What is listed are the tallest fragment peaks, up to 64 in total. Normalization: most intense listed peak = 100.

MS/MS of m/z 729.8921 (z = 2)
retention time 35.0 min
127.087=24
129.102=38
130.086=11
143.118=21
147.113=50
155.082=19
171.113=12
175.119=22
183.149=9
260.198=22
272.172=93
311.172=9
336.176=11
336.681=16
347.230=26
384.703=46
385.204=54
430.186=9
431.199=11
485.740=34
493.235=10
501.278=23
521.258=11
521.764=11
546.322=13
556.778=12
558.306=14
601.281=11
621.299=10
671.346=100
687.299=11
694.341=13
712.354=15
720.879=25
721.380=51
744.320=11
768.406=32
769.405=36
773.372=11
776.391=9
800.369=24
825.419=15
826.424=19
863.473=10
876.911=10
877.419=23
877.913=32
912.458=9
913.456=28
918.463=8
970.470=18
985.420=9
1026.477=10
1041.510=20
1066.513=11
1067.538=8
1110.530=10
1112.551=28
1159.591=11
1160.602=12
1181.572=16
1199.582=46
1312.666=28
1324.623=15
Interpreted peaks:
ion	m/z
y1	147.11
y2	260.20
y3	347.23
y6	546.32
b4	601.28
b6	800.37
b7	913.46
b8	970.47
b8++	485.74
b9	1041.51
b9++	521.26
b10	1112.55
b10++	556.78
b11	1199.58
b12	1312.67
y1-H2O	129.10
y1-NH3	130.09
b11-H2O	1181.57
prec-H2O++	720.88
prec-NH3++	721.38
b9++ isotope	521.76
Best candidate: RWEEAQLGAASLK
Posterior probability: 99%
Alternative assignments: -
PTMs: none; Molecular formula: C64H103N19O20; Calculated monoisotopic mass: 1457.7627 Da; Error: +4.8 ppm; Matched intensity: 38%; Bonds covered: 8 of 12; Precursor neutral mass: 1457.770 Da; Order not fixed by the main ion series: R1-E4, A5-Q6

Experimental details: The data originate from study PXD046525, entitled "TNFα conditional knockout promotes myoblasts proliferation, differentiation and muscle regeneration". The sample analysed here came from Mus musculus. Experimental condition: material: primary myoblasts; genotype: floxed control (Tnf flox); time: 2 days differentiation; extract: nuclear protein fraction. Protease: trypsin. Recorded with HCD fragmentation (instrument: Orbitrap Exploris 480).